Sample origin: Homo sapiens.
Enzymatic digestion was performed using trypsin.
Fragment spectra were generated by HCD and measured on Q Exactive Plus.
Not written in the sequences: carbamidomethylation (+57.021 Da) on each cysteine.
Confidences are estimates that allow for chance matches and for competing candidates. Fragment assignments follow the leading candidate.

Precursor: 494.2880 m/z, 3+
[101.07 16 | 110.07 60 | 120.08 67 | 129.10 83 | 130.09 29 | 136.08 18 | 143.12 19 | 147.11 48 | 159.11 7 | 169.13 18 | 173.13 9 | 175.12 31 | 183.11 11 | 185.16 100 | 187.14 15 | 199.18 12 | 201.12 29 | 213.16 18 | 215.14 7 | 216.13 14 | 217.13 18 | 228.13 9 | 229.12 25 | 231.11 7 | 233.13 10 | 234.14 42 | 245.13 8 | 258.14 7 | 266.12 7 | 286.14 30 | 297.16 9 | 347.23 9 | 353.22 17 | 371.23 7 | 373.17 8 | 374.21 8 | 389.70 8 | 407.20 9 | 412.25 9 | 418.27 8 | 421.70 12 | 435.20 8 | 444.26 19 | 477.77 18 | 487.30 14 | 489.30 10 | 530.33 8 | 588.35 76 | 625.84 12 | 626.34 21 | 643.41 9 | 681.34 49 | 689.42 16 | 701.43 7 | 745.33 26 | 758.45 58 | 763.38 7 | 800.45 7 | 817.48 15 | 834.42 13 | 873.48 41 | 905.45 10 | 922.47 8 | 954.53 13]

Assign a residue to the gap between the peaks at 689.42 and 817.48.
Gap of 128.06 observed, consistent with residue mass 128.06 for glutamine (Q).

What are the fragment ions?
147.11,y1
234.14,y2
347.23,y3
418.27,y4
489.30,y5
689.42,y7
817.48,y8
954.53,y9
477.77,y9 2+
213.16,b2
129.10,y1-H2O
130.09,y1-NH3
216.13,y2-H2O
201.12,y4-NH3 2+
800.45,y8-NH3
625.84,y12-H2O 2+
626.34,y12-NH3 2+
185.16,a2
101.07,immonium Q
110.07,immonium H

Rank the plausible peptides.
LVQSVHQSLAALSK
Assignment confidence: near certain

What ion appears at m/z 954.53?
That's y9 at m/z 954.53, in other words the last 9 residues (HQSLAALSK), charge 1+.

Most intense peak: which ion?
That peak, m/z 185.16, is a2: the first 2 residues (LV), charge 1+, minus CO.